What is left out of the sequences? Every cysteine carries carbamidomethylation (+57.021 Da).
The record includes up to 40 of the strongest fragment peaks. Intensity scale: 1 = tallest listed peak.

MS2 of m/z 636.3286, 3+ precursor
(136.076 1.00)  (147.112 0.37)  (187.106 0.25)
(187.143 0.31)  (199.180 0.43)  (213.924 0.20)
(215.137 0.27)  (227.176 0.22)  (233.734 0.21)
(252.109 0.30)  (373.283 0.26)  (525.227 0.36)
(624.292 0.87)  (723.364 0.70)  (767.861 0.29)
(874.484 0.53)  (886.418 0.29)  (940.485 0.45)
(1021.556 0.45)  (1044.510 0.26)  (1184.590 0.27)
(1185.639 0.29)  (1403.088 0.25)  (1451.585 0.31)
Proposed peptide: HNLCVVYFEEKDLLK - firm
Molecular formula: C87H135N21O25S
Monoisotopic mass: 1905.9659 Da
Error: -1.0 ppm
Protein: Protein O-mannosyl-transferase TMTC3 (TMTC3, Q6ZXV5)
Location: 776-790
Residues the ladder does not order: H1-N2, L3-C4, E9-D12
Fragment annotation: 147.11 (y1), 373.28 (y3), 187.14 (y3^2+), 874.48 (y7), 1021.56 (y8), 1184.59 (y9), 252.11 (b2), 525.23 (b4), 624.29 (b5), 723.36 (b6), 886.42 (b7), 767.86 (b12^2+), 199.18 (int(LL-28)), 227.18 (int(LL)), 136.08 (immonium Y)

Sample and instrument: The sample derives from Homo sapiens. What were the spectra measured on? Q Exactive.